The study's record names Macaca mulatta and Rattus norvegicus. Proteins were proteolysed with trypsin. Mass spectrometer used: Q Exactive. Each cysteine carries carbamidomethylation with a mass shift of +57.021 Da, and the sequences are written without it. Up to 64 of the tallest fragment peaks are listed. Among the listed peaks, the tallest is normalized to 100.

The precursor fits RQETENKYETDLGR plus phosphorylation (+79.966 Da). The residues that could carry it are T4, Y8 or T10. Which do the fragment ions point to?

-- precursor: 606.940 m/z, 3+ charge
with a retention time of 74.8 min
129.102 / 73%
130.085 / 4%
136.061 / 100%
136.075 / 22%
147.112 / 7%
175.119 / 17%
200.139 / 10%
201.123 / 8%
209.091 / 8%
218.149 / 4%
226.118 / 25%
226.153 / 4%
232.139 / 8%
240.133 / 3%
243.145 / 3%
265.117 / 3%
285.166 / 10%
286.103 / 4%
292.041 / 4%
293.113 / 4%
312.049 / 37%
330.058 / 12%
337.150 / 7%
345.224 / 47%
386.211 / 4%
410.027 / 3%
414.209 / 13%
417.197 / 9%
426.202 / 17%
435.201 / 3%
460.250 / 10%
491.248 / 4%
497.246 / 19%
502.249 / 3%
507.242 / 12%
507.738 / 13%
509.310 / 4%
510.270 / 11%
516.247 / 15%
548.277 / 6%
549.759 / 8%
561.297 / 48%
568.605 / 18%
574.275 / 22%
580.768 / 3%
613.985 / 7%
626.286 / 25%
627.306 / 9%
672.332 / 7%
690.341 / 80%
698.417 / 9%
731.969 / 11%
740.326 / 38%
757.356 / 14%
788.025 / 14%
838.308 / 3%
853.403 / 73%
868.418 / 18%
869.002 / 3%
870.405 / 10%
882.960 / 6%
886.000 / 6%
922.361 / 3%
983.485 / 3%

So it is T4: RQET(ph)ENKYETDLGR. The fragment evidence, y8^2 at 491.248, y9^2 at 548.277 and y7 at 853.403, agrees with T4 but not with Y8. The observation of y5 at 561.297, y6 at 690.341 and y7 at 853.403 is consistent with T4 and inconsistent with T10.

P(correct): 0.99
Annotated peaks: 136.075 -> imm. Y; 175.119 -> y1; 232.139 -> y2; 243.145 -> int NK; 265.117 -> int YE-28; 285.166 -> b2; 293.113 -> int YE; 345.224 -> y3; 386.211 -> a3; 414.209 -> b3; 460.250 -> y4; 491.248 -> y8^2; 497.246 -> b4-98; 516.247 -> b8-98^2; 548.277 -> y9^2; 561.297 -> y5; 574.275 -> p-98^3; 580.768 -> b9-98^2; 626.286 -> b5-98; 672.332 -> y6-18; 690.341 -> y6; 740.326 -> b6-98; 838.308 -> b6; 853.403 -> y7; 868.418 -> b7-98